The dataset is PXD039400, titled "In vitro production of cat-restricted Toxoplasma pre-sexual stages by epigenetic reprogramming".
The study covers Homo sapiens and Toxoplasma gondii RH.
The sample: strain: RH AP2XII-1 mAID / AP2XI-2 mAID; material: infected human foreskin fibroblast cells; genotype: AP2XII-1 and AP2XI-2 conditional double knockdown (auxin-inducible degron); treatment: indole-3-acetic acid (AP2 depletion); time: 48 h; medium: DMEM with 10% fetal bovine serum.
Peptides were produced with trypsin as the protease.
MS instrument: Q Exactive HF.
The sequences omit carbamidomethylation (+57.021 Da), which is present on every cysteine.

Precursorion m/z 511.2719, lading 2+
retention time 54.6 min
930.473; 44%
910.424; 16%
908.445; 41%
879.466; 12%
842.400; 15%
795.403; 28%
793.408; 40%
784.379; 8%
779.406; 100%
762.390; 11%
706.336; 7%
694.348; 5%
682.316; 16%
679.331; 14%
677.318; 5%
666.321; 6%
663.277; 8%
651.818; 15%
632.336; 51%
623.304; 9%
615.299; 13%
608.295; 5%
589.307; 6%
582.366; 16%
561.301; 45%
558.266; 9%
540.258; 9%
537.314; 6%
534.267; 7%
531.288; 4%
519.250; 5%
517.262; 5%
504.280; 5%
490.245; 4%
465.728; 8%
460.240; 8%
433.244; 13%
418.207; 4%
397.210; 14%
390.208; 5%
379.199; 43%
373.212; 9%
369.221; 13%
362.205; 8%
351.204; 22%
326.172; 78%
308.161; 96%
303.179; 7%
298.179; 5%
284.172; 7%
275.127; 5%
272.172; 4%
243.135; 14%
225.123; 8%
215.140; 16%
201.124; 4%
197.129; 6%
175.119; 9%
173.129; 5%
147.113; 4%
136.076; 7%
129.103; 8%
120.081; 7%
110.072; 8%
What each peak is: 147.113: y1 +K | 362.205: y4 +GSA | 433.244: y5 +A | 504.280: y6 +A | 561.301: y7 +G | 632.336: y8 +A | 779.406: y9 +F | 908.445: y10 +E | 243.135: b2 +LE | 390.208: b3 +F | 589.307: b6 +AGA | 129.103: y1-H2O | 201.124: y2-NH3 | 308.161: y8-NH3 2+ | 225.123: b2-H2O | 215.140: a2 | 120.081: immonium F
Peptide call: LEFAGAAGSAK
Conf.: firm
Next best: none
Mods: none | Formula: C45H72N12O15 | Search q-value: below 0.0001 | Measured neutral mass: 1020.529 Da | Order taken from the database: G8-A10
Probable second peptide in the scan: LLAYHHGLYSPEK (3+, m/z 509.94): 373.212: y3 | 460.240: y4 | 623.304: y5 | 793.408: y7 | 930.473: y8